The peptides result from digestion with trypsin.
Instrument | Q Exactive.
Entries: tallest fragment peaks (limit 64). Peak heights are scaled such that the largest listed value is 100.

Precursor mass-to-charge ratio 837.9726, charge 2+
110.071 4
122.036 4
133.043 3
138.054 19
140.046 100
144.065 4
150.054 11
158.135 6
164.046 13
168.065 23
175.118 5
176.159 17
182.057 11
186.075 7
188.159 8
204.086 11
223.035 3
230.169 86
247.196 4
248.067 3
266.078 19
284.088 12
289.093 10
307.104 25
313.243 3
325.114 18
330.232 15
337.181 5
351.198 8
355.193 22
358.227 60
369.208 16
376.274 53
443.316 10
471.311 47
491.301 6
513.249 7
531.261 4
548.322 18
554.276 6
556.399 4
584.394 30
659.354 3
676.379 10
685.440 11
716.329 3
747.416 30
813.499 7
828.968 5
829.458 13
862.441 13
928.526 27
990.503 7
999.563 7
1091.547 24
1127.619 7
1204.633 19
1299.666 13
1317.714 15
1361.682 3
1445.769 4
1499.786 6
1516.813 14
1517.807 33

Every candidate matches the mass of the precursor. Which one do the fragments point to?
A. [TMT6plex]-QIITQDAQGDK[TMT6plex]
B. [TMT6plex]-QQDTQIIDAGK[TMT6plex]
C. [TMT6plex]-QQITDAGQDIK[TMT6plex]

Best fit: A

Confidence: almost certain, 99%
Peaks accounted for:
376.27,y1
491.30,y2
548.32,y3
676.38,y4
747.42,y5
862.44,y6
990.50,y7
1091.55,y8
1204.63,y9
1317.71,y10
659.35,y10²⁺
358.23,b1
471.31,b2
584.39,b3
685.44,b4
813.50,b5
928.53,b6
999.56,b7
1127.62,b8
1299.67,b10
330.23,a1
443.32,a2
556.40,a3
828.97,parent-H2O²⁺
829.46,parent-NH3²⁺
230.17,cleaved tag